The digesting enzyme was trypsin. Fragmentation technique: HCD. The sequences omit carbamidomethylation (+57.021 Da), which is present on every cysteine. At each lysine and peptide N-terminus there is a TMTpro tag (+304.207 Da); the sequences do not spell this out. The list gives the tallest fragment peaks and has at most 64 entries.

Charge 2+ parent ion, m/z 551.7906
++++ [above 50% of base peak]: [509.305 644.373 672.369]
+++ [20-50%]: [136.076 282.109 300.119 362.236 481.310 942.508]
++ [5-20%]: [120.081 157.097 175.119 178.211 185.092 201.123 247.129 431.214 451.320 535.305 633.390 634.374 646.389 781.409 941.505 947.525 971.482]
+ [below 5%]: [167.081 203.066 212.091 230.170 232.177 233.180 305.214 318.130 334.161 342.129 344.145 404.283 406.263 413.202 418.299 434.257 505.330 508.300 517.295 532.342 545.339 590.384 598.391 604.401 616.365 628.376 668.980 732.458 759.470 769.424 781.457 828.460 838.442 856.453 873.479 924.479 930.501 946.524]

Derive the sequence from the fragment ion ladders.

The neutral mass is 1101.567 Da for the 2+ precursor at m/z 551.7906.

y ladder from the C-terminus, baseline water + proton = 19.018:
y2 247.129: +228.111 = a gap that fits D + L/I, or E + V, or M + P (order open)
y3 334.161: +87.032 = S
y4 431.214: +97.053 = P
From: last y ion; to: whole peptide (MH+); difference: 671.36 = an unresolved gap

From the N-terminus, the b series, with one proton (1.007) as its origin:
b1 362.236: +361.229 = G with the terminal +304.21
b2 509.305: +147.069 = F
b3 672.369: +163.064 = Y
b4 769.424: +97.055 = P
b5 856.453: +87.029 = S
b6 971.482: +115.029 = D
How far from the last b ion to MH+ minus water? 113.08 = L/I

matched_peptide = GFYPSDI; calculated_mass = 1101.567 Da. Telling L from I takes more than these masses.

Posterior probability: 0.98
Fragment matches: immonium F at 120.081, immonium Y at 136.076, internal PS-CO at 157.097, internal PS-H2O at 167.081, internal PS at 185.092, internal SD at 203.066, y2 at 247.129, internal PSD-H2O at 282.109, internal PSD at 300.119, tag ion at 305.214, y3 at 334.161, b1 at 362.236, y4-H2O at 413.202, y4 at 431.214, a2 at 481.310, b2 at 509.305, a3 at 644.373, b3 at 672.369, b4 at 769.424, a5 at 828.460, b5-H2O at 838.442, b5 at 856.453, b6 at 971.482